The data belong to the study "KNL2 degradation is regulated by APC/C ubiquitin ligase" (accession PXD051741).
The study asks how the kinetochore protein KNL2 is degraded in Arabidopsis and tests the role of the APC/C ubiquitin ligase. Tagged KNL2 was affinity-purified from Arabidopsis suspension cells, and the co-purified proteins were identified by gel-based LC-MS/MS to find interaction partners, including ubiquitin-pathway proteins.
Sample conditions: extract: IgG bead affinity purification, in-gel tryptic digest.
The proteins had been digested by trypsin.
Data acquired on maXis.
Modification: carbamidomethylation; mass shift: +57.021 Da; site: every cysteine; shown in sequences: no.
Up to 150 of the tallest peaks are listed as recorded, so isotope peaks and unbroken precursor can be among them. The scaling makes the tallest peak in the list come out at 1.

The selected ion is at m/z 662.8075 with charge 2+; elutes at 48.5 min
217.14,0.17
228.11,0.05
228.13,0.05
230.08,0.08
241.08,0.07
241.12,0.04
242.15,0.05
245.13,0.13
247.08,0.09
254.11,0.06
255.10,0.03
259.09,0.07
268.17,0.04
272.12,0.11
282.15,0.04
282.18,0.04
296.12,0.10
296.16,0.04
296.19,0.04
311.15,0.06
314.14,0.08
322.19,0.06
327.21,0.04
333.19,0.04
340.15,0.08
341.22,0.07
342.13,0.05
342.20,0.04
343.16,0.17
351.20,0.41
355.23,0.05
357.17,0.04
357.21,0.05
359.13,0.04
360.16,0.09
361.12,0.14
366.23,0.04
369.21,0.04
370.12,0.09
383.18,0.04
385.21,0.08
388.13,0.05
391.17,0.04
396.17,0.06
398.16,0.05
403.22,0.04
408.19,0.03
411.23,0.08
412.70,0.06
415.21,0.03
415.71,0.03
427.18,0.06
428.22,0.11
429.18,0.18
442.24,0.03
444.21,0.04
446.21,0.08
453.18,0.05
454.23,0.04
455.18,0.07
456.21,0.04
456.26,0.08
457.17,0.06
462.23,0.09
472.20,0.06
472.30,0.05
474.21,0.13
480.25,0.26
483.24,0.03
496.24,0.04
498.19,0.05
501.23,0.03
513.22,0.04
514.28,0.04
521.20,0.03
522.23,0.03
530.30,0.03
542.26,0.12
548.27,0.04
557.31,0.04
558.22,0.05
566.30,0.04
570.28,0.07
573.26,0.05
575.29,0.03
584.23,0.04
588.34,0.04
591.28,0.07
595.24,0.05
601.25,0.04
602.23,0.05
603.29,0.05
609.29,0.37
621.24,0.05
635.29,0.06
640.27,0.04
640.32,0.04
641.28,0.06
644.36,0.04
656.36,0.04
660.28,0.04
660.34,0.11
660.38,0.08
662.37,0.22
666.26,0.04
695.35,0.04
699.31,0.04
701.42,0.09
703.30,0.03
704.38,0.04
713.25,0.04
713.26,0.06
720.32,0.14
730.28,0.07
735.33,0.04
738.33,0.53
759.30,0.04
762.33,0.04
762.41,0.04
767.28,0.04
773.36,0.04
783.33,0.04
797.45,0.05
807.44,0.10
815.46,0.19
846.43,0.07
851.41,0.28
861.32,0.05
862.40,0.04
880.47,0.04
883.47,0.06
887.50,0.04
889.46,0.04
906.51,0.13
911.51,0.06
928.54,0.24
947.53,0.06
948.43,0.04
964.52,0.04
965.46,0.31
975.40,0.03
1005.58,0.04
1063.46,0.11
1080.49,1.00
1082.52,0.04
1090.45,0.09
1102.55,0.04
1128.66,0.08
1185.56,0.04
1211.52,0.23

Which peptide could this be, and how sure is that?
#1 LMDNLEEEFGK	0.99

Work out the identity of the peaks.
1080.49 (y9), 738.33 (y6), 351.20 (y3), 609.29 (y5), 965.46 (y8), 851.41 (y7), 480.25 (y4), 1211.52 (y10), 343.16 (int(DNL)), 217.14 (a2), 361.12 (int(MDN)), 720.32 (y6-H2O), 474.21 (b4), 245.13 (b2), 1063.46 (y9-NH3), 247.08 (int(MD)), 370.12 (int(EEE-H2O)), 462.23 (y4-H2O), 360.16 (b3), 230.08 (int(DN)), 446.21 (a4), 591.28 (y5-H2O), 472.20 (int(DNLE)), 457.17 (b4-NH3), 228.13 (int(NL)), 388.13 (int(EEE)), 699.31 (b6-NH3), 948.43 (y8-NH3), 483.24 (y8^2)